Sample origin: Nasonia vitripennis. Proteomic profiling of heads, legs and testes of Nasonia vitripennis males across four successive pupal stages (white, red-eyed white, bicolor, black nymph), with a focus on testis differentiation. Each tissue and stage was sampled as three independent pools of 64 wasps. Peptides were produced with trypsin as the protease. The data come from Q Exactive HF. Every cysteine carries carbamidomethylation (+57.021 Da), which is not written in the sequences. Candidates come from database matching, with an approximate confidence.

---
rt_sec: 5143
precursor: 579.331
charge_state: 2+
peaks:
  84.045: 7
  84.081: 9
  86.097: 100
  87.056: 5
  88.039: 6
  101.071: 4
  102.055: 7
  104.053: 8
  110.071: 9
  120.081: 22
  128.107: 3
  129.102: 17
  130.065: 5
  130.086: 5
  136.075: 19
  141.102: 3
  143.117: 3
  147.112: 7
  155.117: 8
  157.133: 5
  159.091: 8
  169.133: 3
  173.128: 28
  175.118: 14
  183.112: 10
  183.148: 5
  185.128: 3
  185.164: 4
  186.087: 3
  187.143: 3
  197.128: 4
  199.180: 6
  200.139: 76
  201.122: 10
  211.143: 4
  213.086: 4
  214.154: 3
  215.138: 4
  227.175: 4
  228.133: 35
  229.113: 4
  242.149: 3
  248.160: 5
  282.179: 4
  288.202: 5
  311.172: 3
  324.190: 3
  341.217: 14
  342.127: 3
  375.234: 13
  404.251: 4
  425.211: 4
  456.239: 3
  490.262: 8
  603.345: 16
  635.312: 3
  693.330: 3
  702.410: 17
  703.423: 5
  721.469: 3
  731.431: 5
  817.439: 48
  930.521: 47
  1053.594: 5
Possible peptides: {"NLLDVIDSIR": "firm"}
Monoisotopic mass: 1156.6452 Da
Explained intensity: 66%
Cleavages seen: 8 of 9
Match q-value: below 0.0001
Measured neutral mass: 1156.647 Da
Assignments: y1 = 175.118, y2 = 288.202, y3 = 375.234, y4 = 490.262, y5 = 603.345, y6 = 702.410, y7 = 817.439, y8 = 930.521, b2 = 228.133, b3 = 341.217, b4 = 456.239, b3-17 = 324.190, a1 = 87.056, a2 = 200.139, int(SI-28) = 173.128, int(SI-18) = 183.112, int(LL-28) = 199.180, int(SI) = 201.122, int(LL) = 227.175, imm L/I = 86.097, imm D = 88.039